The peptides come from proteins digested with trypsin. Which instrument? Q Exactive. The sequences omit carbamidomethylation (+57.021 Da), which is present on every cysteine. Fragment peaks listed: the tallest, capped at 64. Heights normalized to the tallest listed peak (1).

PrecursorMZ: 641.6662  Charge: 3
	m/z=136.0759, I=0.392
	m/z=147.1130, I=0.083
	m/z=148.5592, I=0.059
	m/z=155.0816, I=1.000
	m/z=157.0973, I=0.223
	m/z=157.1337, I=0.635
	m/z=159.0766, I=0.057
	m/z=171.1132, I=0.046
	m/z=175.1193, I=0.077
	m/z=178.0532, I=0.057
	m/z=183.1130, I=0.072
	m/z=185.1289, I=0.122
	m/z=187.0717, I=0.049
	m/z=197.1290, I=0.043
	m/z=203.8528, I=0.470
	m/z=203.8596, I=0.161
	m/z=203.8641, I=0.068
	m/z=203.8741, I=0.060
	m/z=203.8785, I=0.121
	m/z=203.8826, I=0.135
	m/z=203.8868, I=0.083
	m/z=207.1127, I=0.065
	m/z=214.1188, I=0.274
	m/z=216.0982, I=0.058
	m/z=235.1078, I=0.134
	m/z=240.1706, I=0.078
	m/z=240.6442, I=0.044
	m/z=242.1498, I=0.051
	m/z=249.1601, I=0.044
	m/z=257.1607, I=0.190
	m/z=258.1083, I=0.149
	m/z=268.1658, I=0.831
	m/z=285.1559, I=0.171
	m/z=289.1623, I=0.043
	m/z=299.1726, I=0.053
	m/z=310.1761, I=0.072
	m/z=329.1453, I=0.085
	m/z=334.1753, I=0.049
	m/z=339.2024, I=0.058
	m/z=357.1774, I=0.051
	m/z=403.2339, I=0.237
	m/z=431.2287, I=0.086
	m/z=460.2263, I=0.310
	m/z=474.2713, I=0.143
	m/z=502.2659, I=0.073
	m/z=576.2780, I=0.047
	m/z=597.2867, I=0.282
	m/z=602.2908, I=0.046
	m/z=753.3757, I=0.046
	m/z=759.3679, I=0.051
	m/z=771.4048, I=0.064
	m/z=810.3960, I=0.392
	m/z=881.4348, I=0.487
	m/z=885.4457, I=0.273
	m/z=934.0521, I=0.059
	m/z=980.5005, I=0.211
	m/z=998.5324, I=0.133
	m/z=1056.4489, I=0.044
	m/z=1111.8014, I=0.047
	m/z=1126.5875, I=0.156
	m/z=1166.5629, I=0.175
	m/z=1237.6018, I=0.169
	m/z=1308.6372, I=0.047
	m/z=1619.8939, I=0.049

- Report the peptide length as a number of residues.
  20 residues long.

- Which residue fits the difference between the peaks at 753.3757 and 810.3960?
  The gap equals 57.0203 and corresponds to glycine (G), which has a residue mass of 57.0215.

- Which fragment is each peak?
  175.12 y(1)+; 289.16 y(2)+; 460.23 y(4)+; 597.29 y(5)+; 753.38 y(7)+; 810.40 y(8)+; 881.43 y(9)+; 980.50 y(10)+; 1166.56 y(12)+; 1237.60 y(13)+; 1308.64 y(14)+; 185.13 b(2)+; 339.20 b(4)+; 157.13 a(2)+; 214.12 GGV internal; 258.11 AGE internal; 268.17 IPG internal; 285.16 VAGG internal; 329.15 AAGE internal; 334.18 GLY internal; 357.18 AGEV internal; 431.23 PGLY internal; 502.27 PGLYA internal; 136.08 Imm-Y

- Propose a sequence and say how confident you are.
  - AIPGLYAAGEVAGGVHGNNR (99%)

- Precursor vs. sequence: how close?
  The theoretical value, m/z 641.6659, yields a relative error of +0.5 ppm.

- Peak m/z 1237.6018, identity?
  The ion y(13)+ accounts for m/z 1237.6018: the last 13 residues (AGEVAGGVHGNNR), charge 1+.